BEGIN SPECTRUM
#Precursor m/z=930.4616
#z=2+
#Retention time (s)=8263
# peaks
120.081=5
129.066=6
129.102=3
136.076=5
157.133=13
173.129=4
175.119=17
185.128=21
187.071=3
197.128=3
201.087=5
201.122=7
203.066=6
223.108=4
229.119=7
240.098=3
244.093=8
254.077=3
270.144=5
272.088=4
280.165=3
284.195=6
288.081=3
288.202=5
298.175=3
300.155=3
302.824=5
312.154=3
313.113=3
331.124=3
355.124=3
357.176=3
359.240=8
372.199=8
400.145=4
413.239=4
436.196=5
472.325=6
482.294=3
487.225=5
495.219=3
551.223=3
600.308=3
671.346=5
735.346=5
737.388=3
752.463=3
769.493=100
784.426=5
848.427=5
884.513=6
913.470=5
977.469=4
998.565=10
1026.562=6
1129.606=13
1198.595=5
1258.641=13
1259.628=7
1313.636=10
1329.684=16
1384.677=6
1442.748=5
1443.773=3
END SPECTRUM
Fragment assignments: 175.119: y(1) +R, 288.202: y(2) +I, 359.240: y(3) +A, 472.325: y(4) +L, 769.493: y(7) +PSL, 884.513: y(8) +D, 998.565: y(9) +N, 1129.606: y(10) +M, 1258.641: y(11) +E, 1329.684: y(12) +A, 1442.748: y(13) +L, 129.066: b(2) +GA, 244.093: b(3) +D, 331.124: b(4) +S, 752.463: y(7)-NH3, 313.113: b(4)-H2O, 400.145: b(5)-H2O, 157.133: int LA-CO, 173.129: int SL-CO, 185.128: int LA, 187.071: int AD, 201.087: int AE, 201.122: int SL, 203.066: int DS, 280.165: int PSL-H2O, 298.175: int PSL, 482.294: int PSLLA
Match: GADSSLAEMNDPSLLAIR
Match probability: 0.99
Modifications: none | Error: -0.4 ppm | Intensity explained: 63% | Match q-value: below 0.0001 | Protein: Uroporphyrin-III C-methyltransferase (hemX, B4F1X1) | Location: 168-185 | Neutral mass: 1858.909 Da

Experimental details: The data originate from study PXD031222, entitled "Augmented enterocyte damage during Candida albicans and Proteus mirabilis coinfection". Species listed for the study: Candida albicans and Proteus mirabilis HI4320. Sample details: strain: HI4320; medium: KBM cell culture medium; treatment: none (unconditioned medium); time: 5 h. The protease used was trypsin. Source instrument: Q Exactive HF.